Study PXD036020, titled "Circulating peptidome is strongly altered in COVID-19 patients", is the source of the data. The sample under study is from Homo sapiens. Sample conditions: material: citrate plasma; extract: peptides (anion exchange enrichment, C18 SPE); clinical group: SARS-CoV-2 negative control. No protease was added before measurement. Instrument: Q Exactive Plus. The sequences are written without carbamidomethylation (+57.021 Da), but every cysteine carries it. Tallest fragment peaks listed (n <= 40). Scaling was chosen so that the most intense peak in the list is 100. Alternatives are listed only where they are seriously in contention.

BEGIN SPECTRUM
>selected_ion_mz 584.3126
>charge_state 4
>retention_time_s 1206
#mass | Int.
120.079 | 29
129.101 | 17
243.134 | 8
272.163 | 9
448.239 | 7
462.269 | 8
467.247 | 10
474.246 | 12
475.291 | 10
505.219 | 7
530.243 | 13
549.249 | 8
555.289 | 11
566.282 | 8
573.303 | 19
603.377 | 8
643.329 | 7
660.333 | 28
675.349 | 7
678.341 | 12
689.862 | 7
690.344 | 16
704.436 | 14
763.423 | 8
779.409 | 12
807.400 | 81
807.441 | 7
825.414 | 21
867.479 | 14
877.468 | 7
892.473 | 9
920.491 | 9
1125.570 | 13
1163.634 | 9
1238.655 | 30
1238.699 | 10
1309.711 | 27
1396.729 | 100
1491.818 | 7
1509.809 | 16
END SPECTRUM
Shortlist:
#1 ESFKVSFLSALEEYTKKLNT [99%]
Monoisotopic mass: 2333.2155 Da
Matched intensity: 73%
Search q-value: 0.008
Organism: Homo sapiens
Order taken from the database: E1-S6, K17-T20
Marked peaks: 120.08 Imm-F, 243.13 int. LE, 462.27 int. SFKV, 475.29 y4, 573.30 b5-H2O, 603.38 y5, 660.33 b6-H2O, 678.34 b6, 689.86 y12-H2O++, 690.34 y12-NH3++, 704.44 y6, 807.40 b7-H2O, 825.41 b7, 867.48 y7, 920.49 b8-H2O, 1125.57 y9, 1238.66 y10, 1309.71 y11, 1396.73 y12, 1491.82 y13-H2O, 1509.81 y13